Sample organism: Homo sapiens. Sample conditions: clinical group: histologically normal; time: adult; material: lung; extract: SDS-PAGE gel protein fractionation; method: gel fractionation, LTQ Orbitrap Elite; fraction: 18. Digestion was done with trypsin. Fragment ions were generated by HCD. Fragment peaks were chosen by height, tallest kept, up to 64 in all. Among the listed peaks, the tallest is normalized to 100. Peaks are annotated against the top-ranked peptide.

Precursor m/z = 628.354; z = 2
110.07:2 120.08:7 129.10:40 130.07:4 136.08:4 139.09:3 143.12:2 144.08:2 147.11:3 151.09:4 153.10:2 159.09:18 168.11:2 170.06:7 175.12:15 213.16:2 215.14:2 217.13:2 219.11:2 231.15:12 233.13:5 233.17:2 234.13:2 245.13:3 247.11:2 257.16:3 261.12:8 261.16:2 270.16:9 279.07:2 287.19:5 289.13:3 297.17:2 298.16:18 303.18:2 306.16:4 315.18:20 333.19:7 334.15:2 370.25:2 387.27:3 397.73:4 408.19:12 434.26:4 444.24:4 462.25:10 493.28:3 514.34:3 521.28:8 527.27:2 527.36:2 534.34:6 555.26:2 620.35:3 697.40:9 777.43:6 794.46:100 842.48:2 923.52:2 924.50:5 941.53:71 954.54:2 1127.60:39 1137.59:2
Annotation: 120.08 -> immonium F | 136.08 -> immonium Y | 159.09 -> immonium W | 175.12 -> y(1)+ | 213.16 -> int. LV | 217.13 -> int. FP-CO | 233.13 -> int. PY-CO | 233.17 -> int. FL-CO | 245.13 -> int. FP | 257.16 -> y(2)-NH3+ | 261.12 -> int. PY | 261.16 -> int. FL | 287.19 -> a(2)+ | 297.17 -> b(2)-H2O+ | 298.16 -> b(2)-NH3+ | 306.16 -> int. WF-CO | 315.18 -> b(2)+ | 334.15 -> int. WF | 370.25 -> y(3)-NH3+ | 387.27 -> y(3)+ | 397.73 -> y(6)++ | 408.19 -> int. FPY | 434.26 -> a(3)+ | 444.24 -> b(3)-H2O+ | 462.25 -> b(3)+ | 521.28 -> int. PYFL | 534.34 -> y(4)+ | 555.26 -> int. FPYF | 620.35 -> int. PYFLV | 697.40 -> y(5)+ | 777.43 -> y(6)-NH3+ | 794.46 -> y(6)+ | 924.50 -> y(7)-NH3+ | 941.53 -> y(7)+ | 1127.60 -> y(8)+
Leading candidate: KWFPYFLVR
Confidence in the match: 99%
Mods: none; Theoretical neutral mass: 1254.6913 Da; Explained intensity: 76%; From protein: Thiol S-methyltransferase TMT1A (TMT1A, Q9H8H3); Position in protein: 34-42; Protein's organism: Homo sapiens; Measured neutral mass: 1254.693 Da